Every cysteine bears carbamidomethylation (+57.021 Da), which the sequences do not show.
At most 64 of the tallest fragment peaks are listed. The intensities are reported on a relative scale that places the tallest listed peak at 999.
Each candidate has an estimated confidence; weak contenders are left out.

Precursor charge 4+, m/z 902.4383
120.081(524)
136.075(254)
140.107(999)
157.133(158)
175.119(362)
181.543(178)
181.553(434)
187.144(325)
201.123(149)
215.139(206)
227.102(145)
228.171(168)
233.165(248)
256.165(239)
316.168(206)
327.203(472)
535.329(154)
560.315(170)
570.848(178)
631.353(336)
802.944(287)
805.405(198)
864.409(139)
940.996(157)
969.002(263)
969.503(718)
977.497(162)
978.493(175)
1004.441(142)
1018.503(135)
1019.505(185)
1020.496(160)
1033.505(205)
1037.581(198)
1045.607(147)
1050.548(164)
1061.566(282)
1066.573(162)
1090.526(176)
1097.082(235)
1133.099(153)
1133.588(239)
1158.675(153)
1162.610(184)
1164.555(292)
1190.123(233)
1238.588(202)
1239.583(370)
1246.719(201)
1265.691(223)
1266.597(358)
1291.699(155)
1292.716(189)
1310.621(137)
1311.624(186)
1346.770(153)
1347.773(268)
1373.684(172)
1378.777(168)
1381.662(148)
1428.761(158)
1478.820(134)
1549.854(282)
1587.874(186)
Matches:
* FISDKDASIVGFFDDSFSEAHSEFLK[Propionyl]AASNLR	0.25
Precursor neutral mass: 3605.724 Da
Marked peaks:
120.081 Imm-F
175.119 y1
233.165 a2
560.315 y5
631.353 y6
864.409 b8
977.497 b9
978.493 b9 M+1
1090.526 y19^2
1133.588 b11
1291.699 y11
1428.761 y12

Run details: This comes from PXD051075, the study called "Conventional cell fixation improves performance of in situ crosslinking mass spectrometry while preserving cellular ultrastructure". The study covers Escherichia coli and Homo sapiens. The sample: strain: A549; material: cells; treatment: 4% formaldehyde fixation; dose: 1 mM labeling reagent; time: 30 min labeling; medium: Ham's F-12K with 10% FBS. Proteins were subjected to digestion with trypsin. How were the spectra acquired? On Orbitrap Eclipse, using HCD.